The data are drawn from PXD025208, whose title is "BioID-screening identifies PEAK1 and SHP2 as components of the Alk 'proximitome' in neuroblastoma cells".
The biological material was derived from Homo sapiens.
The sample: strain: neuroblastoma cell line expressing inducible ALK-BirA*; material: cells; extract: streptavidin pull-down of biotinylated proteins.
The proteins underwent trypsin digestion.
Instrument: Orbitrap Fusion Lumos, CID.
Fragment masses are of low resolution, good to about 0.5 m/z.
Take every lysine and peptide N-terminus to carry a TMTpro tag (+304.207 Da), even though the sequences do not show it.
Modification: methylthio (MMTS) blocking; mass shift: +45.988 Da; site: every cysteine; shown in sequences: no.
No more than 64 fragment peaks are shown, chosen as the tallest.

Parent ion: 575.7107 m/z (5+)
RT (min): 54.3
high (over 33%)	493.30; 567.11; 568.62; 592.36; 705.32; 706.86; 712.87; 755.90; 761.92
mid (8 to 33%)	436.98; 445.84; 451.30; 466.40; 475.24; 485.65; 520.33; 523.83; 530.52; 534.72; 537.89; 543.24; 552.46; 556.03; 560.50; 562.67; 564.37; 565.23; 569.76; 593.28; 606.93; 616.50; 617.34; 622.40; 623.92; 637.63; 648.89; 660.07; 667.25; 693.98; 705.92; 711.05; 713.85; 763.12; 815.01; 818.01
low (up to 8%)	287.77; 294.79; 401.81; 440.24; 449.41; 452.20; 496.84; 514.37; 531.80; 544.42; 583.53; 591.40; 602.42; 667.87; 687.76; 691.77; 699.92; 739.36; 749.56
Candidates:
* STVFGTLHVAHSSSLDEVDHK - 99%
Mods: only the fixed ones
Molecular formula: C114[13C]14H202N30[15N]4O40
Calculated monoisotopic mass: 2873.5169 Da
Error: +0.1 ppm
Intensity explained: 35%
Bond coverage: 8 of 20
Source protein: Stromal interaction molecule 2 (STIM2, Q9P246)
Protein positions: 392-412
Neutral mass: 2873.517 Da
Residues the ladder does not order: S1-T2, G5-H11, S12-D16, V18-D19
Fragment assignments: {"294.79": "y2++", "401.81": "y4++", "451.30": "y1+", "452.20": "y1+ iso1", "466.40": "y5++", "475.24": "b2-H2O+", "493.30": "b2+", "564.37": "a3+", "592.36": "b3+", "593.28": "b3+ iso1", "623.92": "b9++ or y8++", "711.05": "y10++", "712.87": "y17+++", "739.36": "b4+", "761.92": "y18+++", "815.01": "y12++ or b13++"}